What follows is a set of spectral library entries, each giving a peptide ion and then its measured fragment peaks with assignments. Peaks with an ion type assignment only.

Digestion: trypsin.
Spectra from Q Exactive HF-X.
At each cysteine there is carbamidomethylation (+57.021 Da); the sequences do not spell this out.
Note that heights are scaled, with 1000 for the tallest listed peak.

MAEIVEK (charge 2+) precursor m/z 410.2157
MZ 102.06 INT 83 = imm. E
MZ 104.05 INT 1000 = imm. M
MZ 129.10 INT 411 = y1-H2O
MZ 130.09 INT 192 = y1-NH3
MZ 147.11 INT 337 = y1
MZ 173.09 INT 70 = int. AE-CO
MZ 175.09 INT 622 = a2
MZ 185.16 INT 64 = int. IV-CO
MZ 201.09 INT 159 = int. AE
MZ 203.08 INT 248 = b2
MZ 213.16 INT 60 = int. IV
MZ 215.14 INT 99 = int. EI-CO
MZ 229.12 INT 71 = int. VE
MZ 243.13 INT 122 = int. EI
MZ 258.14 INT 302 = y2-H2O
MZ 276.15 INT 355 = y2
MZ 314.17 INT 312 = int. AEI
MZ 332.13 INT 98 = b3
MZ 342.20 INT 64 = int. EIV
MZ 375.22 INT 336 = y3
MZ 413.24 INT 87 = int. AEIV
MZ 488.31 INT 215 = y4
MZ 599.34 INT 94 = y5-H2O
MZ 617.35 INT 340 = y5
MZ 688.39 INT 728 = y6
How sure: 0.99

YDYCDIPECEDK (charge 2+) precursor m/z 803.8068
MZ 129.10 INT 70 = y1-H2O
MZ 130.09 INT 39 = y1-NH3
MZ 133.04 INT 52 = imm. C(cam)
MZ 136.08 INT 816 = imm. Y
MZ 147.11 INT 60 = y1
MZ 227.10 INT 39 = int. PE
MZ 251.10 INT 158 = a2
MZ 262.14 INT 58 = y2
MZ 276.07 INT 120 = int. CD
MZ 279.10 INT 283 = b2
MZ 324.10 INT 82 = int. YC
MZ 373.17 INT 30 = y3-H2O
MZ 387.13 INT 75 = int. PEC
MZ 389.15 INT 58 = int. CDI
MZ 391.18 INT 26 = y3
MZ 405.11 INT 41 = int. CED
MZ 439.13 INT 237 = int. DYC
MZ 442.16 INT 71 = b3
MZ 516.18 INT 84 = int. PECE
MZ 551.21 INT 184 = y4
MZ 554.16 INT 61 = int. DYCD
MZ 631.20 INT 147 = int. PECED
MZ 680.26 INT 48 = y5
MZ 717.22 INT 64 = b5
MZ 759.30 INT 53 = y6-H2O
MZ 777.31 INT 1000 = y6
MZ 890.39 INT 146 = y7
MZ 1005.42 INT 152 = y8
MZ 1165.45 INT 105 = y9
MZ 1328.51 INT 37 = y10
How sure: 0.99

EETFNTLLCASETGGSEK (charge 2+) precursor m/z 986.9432
MZ 120.08 INT 388 = imm. F
MZ 129.10 INT 414 = y1-H2O
MZ 130.09 INT 112 = y1-NH3
MZ 147.11 INT 218 = y1
MZ 216.10 INT 122 = int. NT
MZ 221.13 INT 121 = int. TF-CO
MZ 231.10 INT 128 = a2
MZ 241.08 INT 96 = b2-H2O
MZ 249.12 INT 92 = int. TF
MZ 259.09 INT 197 = b2
MZ 342.13 INT 335 = b3-H2O
MZ 360.14 INT 168 = b3
MZ 363.17 INT 146 = int. TFN
MZ 477.23 INT 289 = y5
MZ 578.28 INT 362 = y6
MZ 704.29 INT 188 = b6-H2O
MZ 707.32 INT 155 = y7
MZ 794.35 INT 383 = y8
MZ 865.39 INT 396 = y9
MZ 1025.42 INT 1000 = y10
MZ 1138.50 INT 963 = y11
MZ 1251.59 INT 389 = y12
MZ 1352.64 INT 257 = y13
MZ 1466.68 INT 197 = y14
How sure: 0.99